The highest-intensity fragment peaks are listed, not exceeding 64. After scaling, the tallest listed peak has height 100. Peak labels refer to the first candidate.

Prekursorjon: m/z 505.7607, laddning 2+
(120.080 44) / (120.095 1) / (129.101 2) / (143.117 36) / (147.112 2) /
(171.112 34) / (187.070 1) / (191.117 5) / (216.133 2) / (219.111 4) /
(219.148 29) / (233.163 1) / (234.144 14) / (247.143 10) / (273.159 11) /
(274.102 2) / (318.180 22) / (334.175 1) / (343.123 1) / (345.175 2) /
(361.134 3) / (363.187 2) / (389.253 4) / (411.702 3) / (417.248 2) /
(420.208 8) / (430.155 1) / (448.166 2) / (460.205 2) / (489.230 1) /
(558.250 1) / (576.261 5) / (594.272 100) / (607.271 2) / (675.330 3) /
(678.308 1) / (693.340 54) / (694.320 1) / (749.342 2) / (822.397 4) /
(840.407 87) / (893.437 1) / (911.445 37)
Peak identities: y1 +K 147.112 | y2 +S 234.144 | y3 +E 363.187 | y4 +G 420.208 | y6 +SS 594.272 | y7 +V 693.340 | y8 +F 840.407 | y9 +A 911.445 | b2 +VA 171.112 | b3 +F 318.180 | b4 +V 417.248 | y1-H2O 129.101 | y2-H2O 216.133 | y3-H2O 345.175 | y5-H2O 489.230 | y6-H2O 576.261 | y7-H2O 675.330 | y8-H2O 822.397 | y8-H2O++ 411.702 | y9-H2O 893.437 | a2 143.117 | a4 389.253 | internal GE 187.070 | internal AF-CO 191.117 | internal AF 219.111 | internal FV-CO 219.148 | internal FV 247.143 | internal SGE 274.102 | internal FVS 334.175 | internal SSGE 361.134 | Imm-F 120.080
Proposed sequence: VAFVSSGESK
Assignment confidence: 99%
Other possibilities: none found
Mass error: -1.2 ppm; Share of listed intensity explained: 95%; Neutral mass: 1009.507 Da; Order not shown by the fragments: none

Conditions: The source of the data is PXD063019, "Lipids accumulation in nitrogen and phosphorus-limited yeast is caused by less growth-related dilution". Organisms in this study: Yarrowia lipolytica and Rhodotorula toruloides. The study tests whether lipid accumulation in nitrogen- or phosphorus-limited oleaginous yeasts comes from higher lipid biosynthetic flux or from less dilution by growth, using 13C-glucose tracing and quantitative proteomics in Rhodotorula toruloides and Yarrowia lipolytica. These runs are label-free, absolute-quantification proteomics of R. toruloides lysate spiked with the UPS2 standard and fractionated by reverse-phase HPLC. The sample: strain: IFO0880; material: cells; method: label-free data-dependent acquisition, Orbitrap Fusion Lumos. For digestion, trypsin was used. Fragmentation type: HCD.